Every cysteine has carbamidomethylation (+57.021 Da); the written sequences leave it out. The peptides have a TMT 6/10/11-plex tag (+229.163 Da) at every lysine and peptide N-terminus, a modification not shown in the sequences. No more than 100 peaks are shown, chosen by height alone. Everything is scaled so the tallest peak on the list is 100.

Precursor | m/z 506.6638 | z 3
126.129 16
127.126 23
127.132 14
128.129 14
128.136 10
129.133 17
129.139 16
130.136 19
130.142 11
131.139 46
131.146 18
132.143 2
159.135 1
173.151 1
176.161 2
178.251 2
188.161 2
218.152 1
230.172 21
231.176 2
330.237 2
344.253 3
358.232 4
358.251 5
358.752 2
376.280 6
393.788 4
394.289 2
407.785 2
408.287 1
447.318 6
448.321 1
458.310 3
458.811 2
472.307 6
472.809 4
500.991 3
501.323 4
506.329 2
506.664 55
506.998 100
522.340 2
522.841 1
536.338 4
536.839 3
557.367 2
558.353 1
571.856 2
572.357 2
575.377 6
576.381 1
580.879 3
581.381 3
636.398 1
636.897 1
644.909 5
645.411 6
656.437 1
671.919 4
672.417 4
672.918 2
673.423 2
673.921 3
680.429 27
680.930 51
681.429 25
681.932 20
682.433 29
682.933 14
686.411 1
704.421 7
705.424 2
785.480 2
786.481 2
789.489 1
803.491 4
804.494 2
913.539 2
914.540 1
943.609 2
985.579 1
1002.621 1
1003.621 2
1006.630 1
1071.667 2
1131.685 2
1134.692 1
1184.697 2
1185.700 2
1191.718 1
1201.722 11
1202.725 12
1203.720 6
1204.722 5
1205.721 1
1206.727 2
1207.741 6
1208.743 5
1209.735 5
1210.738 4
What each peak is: 126.129 is reporter, 127.126 is reporter, 127.132 is reporter, 128.129 is reporter, 128.136 is reporter, 129.133 is reporter, 129.139 is reporter, 130.136 is reporter, 130.142 is reporter, 131.139 is reporter, 131.146 is reporter, 132.143 is reporter isotope, 230.172 is tag ion, 231.176 is tag ion isotope, 330.237 is a1, 358.232 is b1, 358.251 is b2++, 358.752 is b2++ isotope, 376.280 is y1, 407.785 is b3++, 408.287 is b3++ isotope, 447.318 is y2, 448.321 is y2 isotope, 472.307 is b4++, 472.809 is b4++ isotope, 500.991 is precursor-NH3+++, 501.323 is precursor-NH3+++ isotope, 506.664 is precursor+++, 506.998 is precursor+++ isotope, 536.338 is b5++, 536.839 is b5++ isotope, 557.367 is y3-H2O, 558.353 is y3-NH3, 571.856 is b6++, 572.357 is b6++ isotope, 575.377 is y3, 576.381 is y3 isotope, 580.879 is y6++, 581.381 is y6++ isotope, 686.411 is y4-H2O, 704.421 is y4, 705.424 is y4 isotope, 785.480 is y5-H2O, 786.481 is y5-H2O isotope, 803.491 is y5, 804.494 is y5 isotope, 943.609 is b4, 1071.667 is b5
Best hit: QKVEQAK [99%]
Mods: only the fixed ones; Molecular formula: C59[13C]12H123N14[15N]3O18; Calculated monoisotopic mass: 1516.9546 Da; Mass error: +9.9 ppm; Matched intensity: 62%; Bond coverage: 6 of 6; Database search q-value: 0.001; Protein match: Band 7 protein (Dhaf_0815, B8FWZ2); Position in protein: 218-224; Taxon: Desulfitobacterium hafniense; Neutral mass: 1516.970 Da; Residues the ladder does not order: none

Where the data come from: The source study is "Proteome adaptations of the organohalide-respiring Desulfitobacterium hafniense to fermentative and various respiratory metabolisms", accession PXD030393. The analysed material came from Desulfitobacterium hafniense DCB-2. Recorded for this sample: strain: DCB-2; material: cells; extract: OFF-Gel peptide fraction; fraction: 11. Digestion: trypsin. Instrument = Orbitrap Fusion Lumos; fragmentation = HCD.